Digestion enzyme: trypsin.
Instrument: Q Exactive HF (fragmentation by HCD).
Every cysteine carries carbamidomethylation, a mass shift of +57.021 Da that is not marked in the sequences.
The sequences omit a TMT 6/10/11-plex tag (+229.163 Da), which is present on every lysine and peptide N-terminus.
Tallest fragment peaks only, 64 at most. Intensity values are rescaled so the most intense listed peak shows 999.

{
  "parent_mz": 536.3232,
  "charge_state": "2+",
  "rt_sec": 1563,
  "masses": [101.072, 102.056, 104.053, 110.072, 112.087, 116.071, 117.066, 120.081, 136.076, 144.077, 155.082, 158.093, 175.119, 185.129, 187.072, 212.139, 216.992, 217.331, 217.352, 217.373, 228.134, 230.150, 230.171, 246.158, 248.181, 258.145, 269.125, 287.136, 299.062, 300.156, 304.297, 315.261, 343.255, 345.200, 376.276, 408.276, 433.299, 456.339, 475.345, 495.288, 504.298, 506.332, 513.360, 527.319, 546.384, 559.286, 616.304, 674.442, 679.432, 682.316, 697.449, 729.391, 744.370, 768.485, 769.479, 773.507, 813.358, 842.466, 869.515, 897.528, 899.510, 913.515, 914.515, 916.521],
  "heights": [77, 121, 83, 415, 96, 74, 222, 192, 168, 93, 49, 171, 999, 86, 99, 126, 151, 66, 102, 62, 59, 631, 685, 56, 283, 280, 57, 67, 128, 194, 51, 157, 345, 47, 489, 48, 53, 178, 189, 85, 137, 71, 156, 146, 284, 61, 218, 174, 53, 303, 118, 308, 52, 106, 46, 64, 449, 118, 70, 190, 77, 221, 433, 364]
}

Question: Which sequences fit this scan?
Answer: LLGPSAER
Certainty: 99%

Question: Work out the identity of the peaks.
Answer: [(175.119, "y1+"), (559.286, "y5+"), (616.304, "y6+"), (729.391, "y7+"), (343.255, "b1+"), (456.339, "b2+"), (513.360, "b3+"), (697.449, "b5+"), (768.485, "b6+"), (897.528, "b7+"), (158.093, "y1-NH3+"), (287.136, "y2-NH3+"), (679.432, "b5-H2O+"), (315.261, "a1+"), (527.319, "p-H2O++"), (102.056, "imm E"), (112.087, "imm R-NH3"), (230.171, "cleaved tag")]

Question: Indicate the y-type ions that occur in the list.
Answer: y1, y5, y6 and y7.

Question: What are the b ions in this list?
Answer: b1, b2, b3, b5, b6 and b7.